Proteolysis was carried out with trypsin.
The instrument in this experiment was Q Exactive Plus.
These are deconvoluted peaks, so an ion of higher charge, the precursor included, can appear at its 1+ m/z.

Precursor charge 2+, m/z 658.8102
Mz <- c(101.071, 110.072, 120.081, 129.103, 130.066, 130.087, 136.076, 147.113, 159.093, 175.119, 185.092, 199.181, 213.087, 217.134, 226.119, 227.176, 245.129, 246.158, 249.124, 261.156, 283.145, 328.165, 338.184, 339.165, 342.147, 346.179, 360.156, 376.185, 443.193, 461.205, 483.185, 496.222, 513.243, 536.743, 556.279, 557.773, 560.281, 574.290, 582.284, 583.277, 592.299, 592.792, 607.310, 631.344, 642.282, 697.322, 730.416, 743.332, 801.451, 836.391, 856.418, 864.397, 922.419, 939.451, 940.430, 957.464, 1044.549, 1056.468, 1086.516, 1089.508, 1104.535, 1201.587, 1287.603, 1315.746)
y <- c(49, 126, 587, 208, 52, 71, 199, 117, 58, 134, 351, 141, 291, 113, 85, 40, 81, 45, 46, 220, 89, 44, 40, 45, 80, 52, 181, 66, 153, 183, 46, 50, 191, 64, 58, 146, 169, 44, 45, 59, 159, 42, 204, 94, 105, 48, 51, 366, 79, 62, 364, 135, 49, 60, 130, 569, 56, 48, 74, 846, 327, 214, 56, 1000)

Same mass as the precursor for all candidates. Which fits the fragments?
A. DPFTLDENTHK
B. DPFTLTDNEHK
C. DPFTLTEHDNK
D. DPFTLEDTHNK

The peptide is DPFTLTEHDNK (C).

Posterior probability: 0.99
Peak identities:
y1	147.113
y2	261.156
y3	376.185
y4	513.243
y5	642.282
y6	743.332
y7	856.418
y8	957.464
y9	1104.535
y10	1201.587
b2	213.087
b3	360.156
b4	461.205
b5	574.290
b9	1056.468
y1-H2O	129.103
y1-NH3	130.087
y8-H2O	939.451
y9-H2O	1086.516
b3-H2O	342.147
b4-H2O	443.193
b5-H2O	556.279
a2	185.092
int. PF-CO	217.134
int. PF	245.129
int. FT	249.124
int. PFT-H2O	328.165
int. PFT	346.179
int. TEHD	483.185
immonium H	110.072
immonium F	120.081